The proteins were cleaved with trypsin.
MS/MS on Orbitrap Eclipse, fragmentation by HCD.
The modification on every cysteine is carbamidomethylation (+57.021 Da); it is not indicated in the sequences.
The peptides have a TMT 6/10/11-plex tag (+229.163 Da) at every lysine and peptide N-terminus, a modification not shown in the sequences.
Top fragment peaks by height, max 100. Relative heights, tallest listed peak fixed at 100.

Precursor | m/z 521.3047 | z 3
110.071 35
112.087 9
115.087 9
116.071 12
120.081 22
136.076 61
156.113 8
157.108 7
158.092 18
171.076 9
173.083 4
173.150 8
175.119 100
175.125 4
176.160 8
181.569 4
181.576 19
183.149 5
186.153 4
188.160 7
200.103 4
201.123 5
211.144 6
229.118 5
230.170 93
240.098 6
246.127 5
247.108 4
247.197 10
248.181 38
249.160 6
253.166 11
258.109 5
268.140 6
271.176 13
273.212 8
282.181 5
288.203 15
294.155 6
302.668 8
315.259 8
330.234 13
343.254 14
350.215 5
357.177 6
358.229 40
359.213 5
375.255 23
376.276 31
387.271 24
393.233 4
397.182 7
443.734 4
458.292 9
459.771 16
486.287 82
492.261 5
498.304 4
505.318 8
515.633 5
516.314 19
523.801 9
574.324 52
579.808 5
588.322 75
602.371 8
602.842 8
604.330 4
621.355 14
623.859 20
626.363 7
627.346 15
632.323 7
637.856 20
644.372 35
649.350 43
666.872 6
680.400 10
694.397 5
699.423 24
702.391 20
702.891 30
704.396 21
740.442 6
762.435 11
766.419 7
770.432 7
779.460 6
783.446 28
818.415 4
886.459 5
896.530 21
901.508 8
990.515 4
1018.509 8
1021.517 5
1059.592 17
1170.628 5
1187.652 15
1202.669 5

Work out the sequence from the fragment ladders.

Taking the precursor at m/z 521.3047 with its charge of 3+, we get a neutral mass of 1560.892 Da.

y fragments, read from the C-terminus, starting with one water and one proton (19.018):
y1 175.119: +156.101 = R
y2 288.203: +113.084 = L/I
y3 387.271: +99.068 = V
y4 516.314: +129.043 = E
y5 644.372: +128.058 = Q
From the last y ion to the whole peptide (MH+): 917.53 = an unassigned stretch

b ladder, starting at 1.007 for a proton, read from the N-terminus:
b1 358.229: +357.222 = Q with the terminal +229.16
b2 486.287: +128.058 = Q
b3 649.350: +163.063 = Y
b4 762.435: +113.085 = L/I

Across the two ladders, b 762.435 to the complement of y 644.372: 156.10 = R

Spectrum assigned to QQYLRQEVLR (calc. 1560.894 Da). Note that the steps do not separate L from I.

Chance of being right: 99%
Matched peaks:
175.119 → y1
288.203 → y2
387.271 → y3
516.314 → y4
644.372 → y5
602.842 → y9^2+
358.229 → b1
486.287 → b2
649.350 → b3
762.435 → b4
459.771 → b5^2+
523.801 → b6^2+
588.322 → b7^2+
637.856 → b8^2+
694.397 → b9^2+
157.108 → y1-H2O
158.092 → y1-NH3
271.176 → y2-NH3
498.304 → y4-H2O
626.363 → y5-H2O
627.346 → y5-NH3
783.446 → y6-NH3
896.530 → y7-NH3
1059.592 → y8-NH3
1187.652 → y9-NH3
632.323 → b3-NH3
901.508 → b5-NH3
579.808 → b7-NH3^2+
330.234 → a1
458.292 → a2
621.355 → a3
515.633 → p-NH3^3+
201.123 → int. EV-CO
229.118 → int. EV
240.098 → int. QE-H2O
258.109 → int. QE
357.177 → int. QEV
112.087 → imm R-NH3
136.076 → imm Y
230.170 → cleaved tag